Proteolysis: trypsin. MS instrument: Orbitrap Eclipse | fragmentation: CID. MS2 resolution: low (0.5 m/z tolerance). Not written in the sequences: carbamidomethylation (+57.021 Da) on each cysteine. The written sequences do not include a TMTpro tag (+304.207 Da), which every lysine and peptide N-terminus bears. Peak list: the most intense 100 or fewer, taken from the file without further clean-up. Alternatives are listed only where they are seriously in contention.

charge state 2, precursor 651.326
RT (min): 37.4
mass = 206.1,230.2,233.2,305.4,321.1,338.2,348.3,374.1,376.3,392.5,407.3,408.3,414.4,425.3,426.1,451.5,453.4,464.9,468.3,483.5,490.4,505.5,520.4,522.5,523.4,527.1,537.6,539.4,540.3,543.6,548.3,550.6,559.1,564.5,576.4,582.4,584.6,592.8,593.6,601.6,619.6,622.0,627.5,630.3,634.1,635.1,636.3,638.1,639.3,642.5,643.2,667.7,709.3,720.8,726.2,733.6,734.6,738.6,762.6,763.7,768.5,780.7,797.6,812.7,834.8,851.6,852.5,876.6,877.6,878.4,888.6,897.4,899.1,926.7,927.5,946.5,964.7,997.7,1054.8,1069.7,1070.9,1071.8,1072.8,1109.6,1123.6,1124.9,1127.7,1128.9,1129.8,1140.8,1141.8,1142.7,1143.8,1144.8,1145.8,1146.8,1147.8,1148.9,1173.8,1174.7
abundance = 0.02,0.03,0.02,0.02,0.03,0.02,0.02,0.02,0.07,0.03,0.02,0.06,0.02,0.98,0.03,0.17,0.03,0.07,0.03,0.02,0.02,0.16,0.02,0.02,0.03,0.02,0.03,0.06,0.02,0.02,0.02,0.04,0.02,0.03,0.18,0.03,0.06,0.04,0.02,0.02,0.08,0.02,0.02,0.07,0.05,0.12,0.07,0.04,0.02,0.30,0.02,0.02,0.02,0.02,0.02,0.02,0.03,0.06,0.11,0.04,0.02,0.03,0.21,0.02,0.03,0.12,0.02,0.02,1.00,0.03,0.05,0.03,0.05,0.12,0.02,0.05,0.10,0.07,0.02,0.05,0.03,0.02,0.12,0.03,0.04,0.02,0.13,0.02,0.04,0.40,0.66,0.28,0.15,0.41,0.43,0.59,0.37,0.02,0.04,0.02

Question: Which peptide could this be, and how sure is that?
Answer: AEAWDSYR
Confidence: 0.99

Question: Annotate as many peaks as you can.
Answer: 376.3 [b1], 425.3 [y3], 505.5 [b2], 523.4 [y4-NH3], 576.4 [b3], 642.5 [p-H2O²⁺], 734.6 [a4], 762.6 [b4], 763.7 [b4 13C], 797.6 [y6], 877.6 [b5], 926.7 [y7], 927.5 [y7 13C], 964.7 [b6], 1109.6 [b7-H2O], 1127.7 [b7]

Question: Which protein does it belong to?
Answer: Retinoblastoma-like protein 2 (RBL2, Q08999), residues 64 to 71.

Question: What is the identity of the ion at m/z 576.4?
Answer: Peak at m/z 576.4, assigned b3: the first 3 residues (AEA), charge 1+.

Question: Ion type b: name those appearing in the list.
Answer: b1, b2, b3, b4, b5, b6 and b7.

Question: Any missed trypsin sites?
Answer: No, none.